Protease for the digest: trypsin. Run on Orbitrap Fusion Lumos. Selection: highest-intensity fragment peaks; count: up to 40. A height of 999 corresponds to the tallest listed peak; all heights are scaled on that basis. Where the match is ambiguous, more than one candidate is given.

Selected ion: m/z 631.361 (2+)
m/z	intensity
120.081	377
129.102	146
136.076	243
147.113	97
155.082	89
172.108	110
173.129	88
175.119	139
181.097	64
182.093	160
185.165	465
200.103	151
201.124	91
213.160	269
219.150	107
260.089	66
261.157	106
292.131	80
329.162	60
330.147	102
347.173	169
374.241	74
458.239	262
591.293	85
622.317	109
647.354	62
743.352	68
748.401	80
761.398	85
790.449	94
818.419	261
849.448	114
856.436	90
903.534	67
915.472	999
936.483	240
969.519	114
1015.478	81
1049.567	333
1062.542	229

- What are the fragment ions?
  129.102 = y1-18, 147.113 = y1, 185.165 = a2, 213.160 = b2, 261.157 = y3, 374.241 = y4, 647.354 = y6, 748.401 = y7, 849.448 = y8, 936.483 = y9, 1049.567 = y10

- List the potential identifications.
  VILSTTSWIGGK
Probability: 99%